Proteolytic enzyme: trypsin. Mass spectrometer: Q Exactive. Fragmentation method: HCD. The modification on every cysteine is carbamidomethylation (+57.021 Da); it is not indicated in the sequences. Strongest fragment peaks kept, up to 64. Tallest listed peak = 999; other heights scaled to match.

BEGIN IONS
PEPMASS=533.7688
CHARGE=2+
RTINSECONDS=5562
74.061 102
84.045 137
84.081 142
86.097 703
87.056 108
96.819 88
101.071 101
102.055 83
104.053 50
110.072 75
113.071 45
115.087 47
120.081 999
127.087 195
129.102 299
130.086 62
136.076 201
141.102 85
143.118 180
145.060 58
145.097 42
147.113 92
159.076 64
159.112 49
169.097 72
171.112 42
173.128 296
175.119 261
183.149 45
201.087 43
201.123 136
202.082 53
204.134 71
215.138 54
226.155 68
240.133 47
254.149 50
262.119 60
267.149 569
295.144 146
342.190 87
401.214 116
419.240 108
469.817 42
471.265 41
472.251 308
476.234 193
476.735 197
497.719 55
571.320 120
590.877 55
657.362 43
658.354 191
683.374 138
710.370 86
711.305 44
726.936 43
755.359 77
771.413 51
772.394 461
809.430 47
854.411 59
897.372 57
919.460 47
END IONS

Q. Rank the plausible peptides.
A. FFNSVAPQ[Deamidated]R (confidence 0.98)

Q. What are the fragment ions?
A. y1 = 175.119 | y3 = 401.214 | y4 = 472.251 | y5 = 571.320 | y6 = 658.354 | y7 = 772.394 | y8 = 919.460 | b2 = 295.144 | a2 = 267.149 | imm N = 87.056 | imm F = 120.081

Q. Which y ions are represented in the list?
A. y1, y3, y4, y5, y6, y7 and y8.

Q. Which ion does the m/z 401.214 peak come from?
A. Peak at m/z 401.214, assigned y3: the last 3 residues (PQR), charge 1+.